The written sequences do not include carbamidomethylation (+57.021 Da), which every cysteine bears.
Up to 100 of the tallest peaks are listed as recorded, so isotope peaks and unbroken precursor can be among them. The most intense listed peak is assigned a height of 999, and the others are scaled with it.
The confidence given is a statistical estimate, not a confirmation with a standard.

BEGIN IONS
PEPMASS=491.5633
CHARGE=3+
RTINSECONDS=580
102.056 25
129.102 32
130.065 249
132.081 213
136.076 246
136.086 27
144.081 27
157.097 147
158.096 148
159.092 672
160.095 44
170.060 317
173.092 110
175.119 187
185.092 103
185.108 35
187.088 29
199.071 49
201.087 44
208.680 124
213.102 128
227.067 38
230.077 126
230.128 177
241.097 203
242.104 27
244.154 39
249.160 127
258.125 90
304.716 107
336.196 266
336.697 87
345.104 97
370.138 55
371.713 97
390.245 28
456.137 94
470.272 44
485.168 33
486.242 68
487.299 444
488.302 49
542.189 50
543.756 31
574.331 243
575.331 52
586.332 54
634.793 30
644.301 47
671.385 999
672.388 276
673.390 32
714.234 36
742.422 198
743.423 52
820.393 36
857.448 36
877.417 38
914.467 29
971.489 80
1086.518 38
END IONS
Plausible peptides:
1. WAEDGGDAPSPSKR (firm, 99%)
Modified residues: none
Formula: C62H93N19O23
Calculated mass: 1471.6692 Da
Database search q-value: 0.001
Protein: Prolyl hydroxylase EGLN2 (EGLN2, Q96KS0)
Observed mass: 1471.668 Da
Residues whose order the peaks leave open: W1-A2, S12-K13
Fragment matches: 671.385 y6; 159.092 Imm-W; 487.299 y4; 672.388 y6 isotope; 336.196 y6++; 574.331 y5; 742.422 y7; 175.119 y1; 230.128 a2; 157.097 internal PS-CO; 230.077 internal DGG; 173.092 internal AE-CO; 185.092 internal PS; 371.713 y7++; 345.104 internal DGGD; 258.125 b2; 336.697 y6++ isotope; 971.489 y10; 486.242 y10++; 743.423 y7 isotope; 575.331 y5 isotope; 488.302 y4 isotope; 201.087 internal AE; 470.272 y4-NH3; 160.095 Imm-W isotope; 244.154 y4++; 1086.518 y11; 857.448 y8; 673.390 y6 2nd isotope; 543.756 y11++; 634.793 y13-H2O++; 914.467 y9; 390.245 y3; 102.056 Imm-E

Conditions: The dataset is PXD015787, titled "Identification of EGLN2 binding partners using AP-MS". Species sampled: Homo sapiens. The study seeks substrates of the prolyl hydroxylase EglN2 in triple negative breast cancer by trapping enzyme-substrate complexes with DMOG (plus hypoxia) treatment. GST-control or GST-EglN2 pull-downs from HIF-1α-depleted breast cancer cells, under normoxia or hypoxia + DMOG, were analysed by LC-MS/MS to find binding partners. Sample details: material: cell lysate GST pull-down; extract: GST affinity purification, tryptic peptides. Proteins were subjected to digestion with trypsin. Acquired on Q Exactive with HCD.